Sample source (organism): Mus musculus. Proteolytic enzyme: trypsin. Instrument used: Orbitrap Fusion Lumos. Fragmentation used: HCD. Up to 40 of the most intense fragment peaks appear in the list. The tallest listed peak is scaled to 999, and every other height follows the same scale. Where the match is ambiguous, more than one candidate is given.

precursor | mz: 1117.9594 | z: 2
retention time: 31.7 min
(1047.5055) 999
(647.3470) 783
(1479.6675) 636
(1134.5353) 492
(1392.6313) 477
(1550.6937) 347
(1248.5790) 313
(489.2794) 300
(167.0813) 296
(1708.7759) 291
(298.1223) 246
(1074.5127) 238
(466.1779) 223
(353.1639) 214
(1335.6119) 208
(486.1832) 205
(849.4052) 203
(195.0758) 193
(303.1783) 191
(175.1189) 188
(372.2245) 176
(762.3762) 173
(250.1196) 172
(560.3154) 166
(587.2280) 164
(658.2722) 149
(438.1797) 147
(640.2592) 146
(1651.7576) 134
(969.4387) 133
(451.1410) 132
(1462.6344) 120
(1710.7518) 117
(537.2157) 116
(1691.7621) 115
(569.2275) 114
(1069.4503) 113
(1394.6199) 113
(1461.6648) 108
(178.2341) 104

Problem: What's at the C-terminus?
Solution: R, arginine.

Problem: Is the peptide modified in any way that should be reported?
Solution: Yes, record phosphorylation on S2.

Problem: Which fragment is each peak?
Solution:
| m/z | ion |
|---|---|
| 175.12 | y1 +R |
| 303.18 | y2 +Q |
| 489.28 | y4 +SV |
| 560.32 | y5 +A |
| 647.35 | y6 +S |
| 762.38 | y7 +D |
| 849.41 | y8 +S |
| 1047.51 | y10 +PT |
| 1134.54 | y11 +S |
| 1248.58 | y12 +N |
| 1335.61 | y13 +S |
| 1392.63 | y14 +G |
| 1479.67 | y15 +S |
| 1550.69 | y16 +A |
| 1651.76 | y17 +T |
| 1708.78 | y18 +G |
| 1461.66 | y15-H2O |
| 1462.63 | y15-NH3 |
| 1691.76 | y18-NH3 |
| 298.12 | b3-H3PO4 |
| 486.18 | b5-H3PO4 |
| 587.23 | b6-H3PO4 |
| 658.27 | b7-H3PO4 |

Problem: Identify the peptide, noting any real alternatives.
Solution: MS[+79.9663]PMGTASGSNSPTSDSASVQR
Probability correct: 0.99

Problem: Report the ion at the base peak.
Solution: Identity of m/z 1047.5055: y10 - the last 10 residues (PTSDSASVQR), charge 1+.

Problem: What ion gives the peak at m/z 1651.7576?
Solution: At m/z 1651.7576: y17, corresponding to the last 17 residues (TASGSNSPTSDSASVQR), charge 1+.

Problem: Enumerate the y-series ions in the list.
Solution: y1, y2, y4, y5, y6, y7, y8, y10, y11, y12, y13, y14, y15, y16, y17 and y18.